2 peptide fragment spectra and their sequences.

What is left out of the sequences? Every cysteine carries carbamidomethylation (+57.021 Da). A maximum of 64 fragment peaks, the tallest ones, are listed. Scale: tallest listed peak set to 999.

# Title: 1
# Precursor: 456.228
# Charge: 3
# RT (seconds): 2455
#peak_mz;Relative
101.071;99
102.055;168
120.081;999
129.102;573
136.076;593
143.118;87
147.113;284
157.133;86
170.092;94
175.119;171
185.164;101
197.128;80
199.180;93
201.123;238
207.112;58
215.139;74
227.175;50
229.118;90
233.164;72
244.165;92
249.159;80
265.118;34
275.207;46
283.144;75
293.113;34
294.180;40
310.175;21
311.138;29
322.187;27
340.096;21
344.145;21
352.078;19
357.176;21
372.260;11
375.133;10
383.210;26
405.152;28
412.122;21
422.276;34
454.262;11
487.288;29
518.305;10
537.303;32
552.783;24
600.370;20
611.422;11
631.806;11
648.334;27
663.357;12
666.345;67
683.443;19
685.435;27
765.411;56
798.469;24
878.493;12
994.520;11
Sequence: NMQDLVEDFKK
P(correct): 99%
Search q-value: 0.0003
Identified fragments: 101.071 [imm(Q)] | 102.055 [imm(E)] | 120.081 [imm(F)] | 129.102 [y_1-H2O+] | 147.113 [y_1+] | 275.207 [y_2+] | 344.145 [VED internal] | 357.176 [QDL internal] | 375.133 [MQD internal] | 383.210 [y_6++] | 422.276 [y_3+] | 537.303 [y_4+] | 552.783 [y_9-NH3++] | 648.334 [y_5-H2O+] | 666.345 [y_5+] | 765.411 [y_6+] | 878.493 [y_7+]

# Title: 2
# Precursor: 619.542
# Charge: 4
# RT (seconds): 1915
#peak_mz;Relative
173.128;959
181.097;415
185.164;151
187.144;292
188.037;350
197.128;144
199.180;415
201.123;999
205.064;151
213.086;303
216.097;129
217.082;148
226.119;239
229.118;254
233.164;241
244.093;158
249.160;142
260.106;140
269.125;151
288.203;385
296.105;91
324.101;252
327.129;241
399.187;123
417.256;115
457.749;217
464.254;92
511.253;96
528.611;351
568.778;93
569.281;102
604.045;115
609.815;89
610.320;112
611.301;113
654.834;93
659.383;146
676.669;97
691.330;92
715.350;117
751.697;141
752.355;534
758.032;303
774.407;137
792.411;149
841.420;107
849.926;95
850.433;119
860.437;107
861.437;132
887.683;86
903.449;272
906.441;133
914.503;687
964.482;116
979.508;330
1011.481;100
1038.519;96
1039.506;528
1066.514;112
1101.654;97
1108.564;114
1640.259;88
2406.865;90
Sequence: GM(+15.99)QDTVEDFKNKYEDEINKR
P(correct): 90%
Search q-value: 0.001
Identified fragments: 205.064 [b_2+] | 269.125 [b_3-CH4SO+] | 417.256 [y_3+] | 528.611 [y_12+++] | 654.834 [y_10++] | 659.383 [y_5+] | 676.669 [y_16+++] | 774.407 [y_6+] | 792.411 [y_12++] | 849.926 [y_13++] | 850.433 [y_13++ M+1] | 903.449 [y_7+] | 1066.514 [y_8+]

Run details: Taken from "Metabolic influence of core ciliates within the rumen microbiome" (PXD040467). The sample derives from Bos taurus. Genome-centric metaproteomics of rumen fluid from lactating dairy cows and goats fed a control hay/concentrate diet or a diet supplemented with corn oil and wheat starch, which lowers methane emission. The study asks what metabolic niches rumen ciliate protozoa occupy relative to bacteria and how diet shifts them; an independent bull feeding dataset was used for validation. Rumen fluid bead-beaten in SDS/DTT lysis buffer, brief SDS-PAGE clean-up, in-gel reduction, alkylation and trypsin digestion, C18 ZipTip; nano-LC-MS/MS on Q Exactive HF, label-free quantification (FragPipe/IonQuant). The protease used was trypsin. Spectra were acquired on Q Exactive HF.